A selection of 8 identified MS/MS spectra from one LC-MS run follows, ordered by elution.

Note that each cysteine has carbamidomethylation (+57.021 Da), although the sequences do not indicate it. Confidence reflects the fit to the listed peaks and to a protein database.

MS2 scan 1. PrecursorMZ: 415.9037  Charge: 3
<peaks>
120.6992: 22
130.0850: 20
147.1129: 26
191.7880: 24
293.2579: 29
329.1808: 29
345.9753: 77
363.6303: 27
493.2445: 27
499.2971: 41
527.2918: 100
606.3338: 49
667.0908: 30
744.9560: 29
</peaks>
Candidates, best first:
1. LRQELLM(+15.99)QAK (prob. 90%)
Annotated peaks: y1-NH3 130.0850, y1 147.1129, y3-NH3 329.1808, y4 493.2445, a4 499.2971, b4 527.2918, y5 606.3338

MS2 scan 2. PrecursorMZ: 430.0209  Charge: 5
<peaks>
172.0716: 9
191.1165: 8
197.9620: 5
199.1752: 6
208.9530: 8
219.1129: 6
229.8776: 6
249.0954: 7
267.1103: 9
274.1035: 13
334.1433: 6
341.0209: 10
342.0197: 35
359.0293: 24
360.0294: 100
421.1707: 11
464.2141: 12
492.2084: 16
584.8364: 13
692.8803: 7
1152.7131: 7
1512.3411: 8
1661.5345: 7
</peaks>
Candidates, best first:
1. FASDAVGNDTLEHGKDTIKK (prob. 90%)
Annotated peaks: a2 191.1165, b2 219.1129, b4 421.1707, a5 464.2141, b5 492.2084, y10^2 584.8364, y12^2 692.8803

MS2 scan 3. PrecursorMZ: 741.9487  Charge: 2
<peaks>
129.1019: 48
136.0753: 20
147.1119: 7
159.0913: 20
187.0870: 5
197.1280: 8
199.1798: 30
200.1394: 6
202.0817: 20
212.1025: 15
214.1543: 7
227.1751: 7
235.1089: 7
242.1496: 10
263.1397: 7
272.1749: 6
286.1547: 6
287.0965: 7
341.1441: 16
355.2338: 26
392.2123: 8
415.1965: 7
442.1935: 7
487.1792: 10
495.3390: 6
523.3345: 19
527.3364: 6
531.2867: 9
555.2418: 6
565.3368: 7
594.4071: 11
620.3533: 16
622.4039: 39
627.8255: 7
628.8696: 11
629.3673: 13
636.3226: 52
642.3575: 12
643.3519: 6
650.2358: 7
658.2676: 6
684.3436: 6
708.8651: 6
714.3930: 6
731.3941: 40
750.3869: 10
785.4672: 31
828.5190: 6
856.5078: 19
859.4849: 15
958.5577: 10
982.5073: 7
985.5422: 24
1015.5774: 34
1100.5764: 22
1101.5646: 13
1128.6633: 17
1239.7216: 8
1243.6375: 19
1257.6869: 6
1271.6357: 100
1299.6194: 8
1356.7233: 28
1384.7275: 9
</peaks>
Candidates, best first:
1. LIQLGVKPLESSAK (prob. 99%)
Annotated peaks: y1-H2O 129.1019, y1 147.1119, a2 199.1798, y2-H2O 200.1394, b2 227.1751, b3 355.2338, y4 392.2123, y12-NH3^2 620.3533, y12^2 628.8696, y12^2+i 629.3673, y7 731.3941, y8 859.4849, y9 958.5577, y10 1015.5774, y11 1128.6633

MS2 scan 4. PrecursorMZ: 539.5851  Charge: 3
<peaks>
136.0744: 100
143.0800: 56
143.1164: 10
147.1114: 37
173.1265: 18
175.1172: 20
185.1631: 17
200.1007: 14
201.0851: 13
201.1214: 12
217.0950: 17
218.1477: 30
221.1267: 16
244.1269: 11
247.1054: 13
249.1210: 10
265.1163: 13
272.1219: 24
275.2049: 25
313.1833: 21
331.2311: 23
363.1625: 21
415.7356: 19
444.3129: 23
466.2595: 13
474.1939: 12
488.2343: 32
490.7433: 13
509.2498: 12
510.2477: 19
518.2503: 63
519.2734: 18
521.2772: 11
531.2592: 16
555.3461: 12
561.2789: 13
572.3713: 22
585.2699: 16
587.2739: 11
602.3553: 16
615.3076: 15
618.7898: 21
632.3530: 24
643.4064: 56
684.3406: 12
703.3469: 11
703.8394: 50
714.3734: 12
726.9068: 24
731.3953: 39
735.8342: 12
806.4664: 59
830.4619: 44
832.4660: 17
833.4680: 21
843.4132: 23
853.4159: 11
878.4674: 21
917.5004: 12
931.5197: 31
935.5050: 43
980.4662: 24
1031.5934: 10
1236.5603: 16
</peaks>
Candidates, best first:
1. FNEM(+15.99)VHEVFSSFK (prob. 90%)
Annotated peaks: y1 147.1114, a3 363.1625, b4-CH4SO 474.1939, y8^2 490.7433, p-CH4SO^3 518.2503, y9-H2O^2 531.2592, y5 615.3076, y6 714.3734, y7 843.4132, y8 980.4662

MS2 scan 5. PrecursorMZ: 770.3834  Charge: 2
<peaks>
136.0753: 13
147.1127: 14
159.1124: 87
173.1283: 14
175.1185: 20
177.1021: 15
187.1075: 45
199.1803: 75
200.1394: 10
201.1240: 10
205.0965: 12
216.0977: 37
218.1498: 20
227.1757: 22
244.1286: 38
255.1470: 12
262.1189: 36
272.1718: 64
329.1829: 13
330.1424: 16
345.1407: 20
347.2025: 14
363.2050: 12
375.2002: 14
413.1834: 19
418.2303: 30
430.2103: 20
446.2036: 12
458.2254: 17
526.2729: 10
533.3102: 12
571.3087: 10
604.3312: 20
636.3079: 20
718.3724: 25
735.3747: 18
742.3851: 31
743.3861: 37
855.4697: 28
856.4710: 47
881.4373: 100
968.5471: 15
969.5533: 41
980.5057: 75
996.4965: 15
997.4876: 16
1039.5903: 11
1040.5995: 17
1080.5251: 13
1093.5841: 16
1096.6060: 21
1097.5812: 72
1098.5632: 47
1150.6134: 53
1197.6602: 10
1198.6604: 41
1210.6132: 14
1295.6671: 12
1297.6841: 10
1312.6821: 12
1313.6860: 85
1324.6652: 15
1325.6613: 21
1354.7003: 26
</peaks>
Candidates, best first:
1. SQNITNFVSSWTR (prob. 90%)
Annotated peaks: y1 175.1185, b2 216.0977, b3 330.1424, y5 636.3079, y6 735.3747, y8 996.4965, y9-NH3 1080.5251, y10 1210.6132, y11 1324.6652, y11+i 1325.6613

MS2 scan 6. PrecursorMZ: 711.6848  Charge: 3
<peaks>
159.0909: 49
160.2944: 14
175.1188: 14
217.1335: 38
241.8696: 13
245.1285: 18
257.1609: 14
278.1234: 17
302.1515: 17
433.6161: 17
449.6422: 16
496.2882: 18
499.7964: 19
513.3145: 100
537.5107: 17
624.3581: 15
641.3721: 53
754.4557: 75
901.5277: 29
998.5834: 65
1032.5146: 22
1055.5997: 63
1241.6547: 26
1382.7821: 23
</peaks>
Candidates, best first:
1. VDAEDNTFWGPFIQPQIR (prob. 90%)
Annotated peaks: immonium W 159.0909, y1 175.1188, PF-CO internal 217.1335, PF internal 245.1285, y4^2 257.1609, GPF internal 302.1515, y4-NH3 496.2882, y8^2 499.7964, y4 513.3145, y5 641.3721, y6 754.4557, y7 901.5277, y8 998.5834, y9 1055.5997

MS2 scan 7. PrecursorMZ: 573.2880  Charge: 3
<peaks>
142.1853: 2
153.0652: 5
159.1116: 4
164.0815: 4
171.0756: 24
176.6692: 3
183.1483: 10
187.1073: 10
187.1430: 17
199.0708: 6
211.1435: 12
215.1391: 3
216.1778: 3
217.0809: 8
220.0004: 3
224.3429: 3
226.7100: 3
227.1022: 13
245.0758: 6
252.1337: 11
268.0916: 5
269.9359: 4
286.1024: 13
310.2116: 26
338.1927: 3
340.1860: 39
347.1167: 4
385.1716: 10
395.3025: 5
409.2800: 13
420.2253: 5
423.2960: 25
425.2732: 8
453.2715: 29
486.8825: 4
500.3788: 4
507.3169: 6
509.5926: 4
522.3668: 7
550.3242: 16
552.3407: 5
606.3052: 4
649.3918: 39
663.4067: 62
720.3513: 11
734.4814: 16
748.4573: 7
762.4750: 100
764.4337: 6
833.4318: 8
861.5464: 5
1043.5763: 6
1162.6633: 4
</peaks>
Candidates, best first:
1. DESTLEPLLNWCLK (prob. 90%)
Annotated peaks: a2 217.0809, b2 245.0758, y3 420.2253, y4 606.3052, y5 720.3513, y6 833.4318, y8 1043.5763

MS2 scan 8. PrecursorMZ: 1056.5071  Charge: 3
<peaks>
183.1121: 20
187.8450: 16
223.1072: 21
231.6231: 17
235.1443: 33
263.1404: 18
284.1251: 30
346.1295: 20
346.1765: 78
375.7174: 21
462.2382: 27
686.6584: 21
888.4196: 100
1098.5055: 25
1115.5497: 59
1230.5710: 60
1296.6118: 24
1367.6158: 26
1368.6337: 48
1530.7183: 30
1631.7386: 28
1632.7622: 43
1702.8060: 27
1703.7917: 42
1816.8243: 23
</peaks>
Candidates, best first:
1. ISYVNPDALMTFLATYHDNLPTSNENAR (prob. 90%)
Annotated peaks: b2-H2O 183.1121, YV-CO internal 235.1443, YV internal 263.1404, PDA internal 284.1251, b3-H2O 346.1765, y8 888.4196, y10-NH3 1098.5055, y10 1115.5497, y11 1230.5710, y12 1367.6158, y13 1530.7183, y14 1631.7386, y15 1702.8060

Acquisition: The sample was taken from Saccharomyces cerevisiae. RNase I-digested lysates; anti-FLAG immunopurification of ribosomes; sucrose cushion pelleting; short SDS-PAGE, in-gel trypsin digestion; nanoLC C18 reversed-phase, 60 min gradient; data-dependent HCD MS/MS on Orbitrap Fusion Lumos or Q Exactive. Recorded for this sample: method: Orbitrap Fusion Lumos, C-terminal FLAG tag dataset. Protease: trypsin.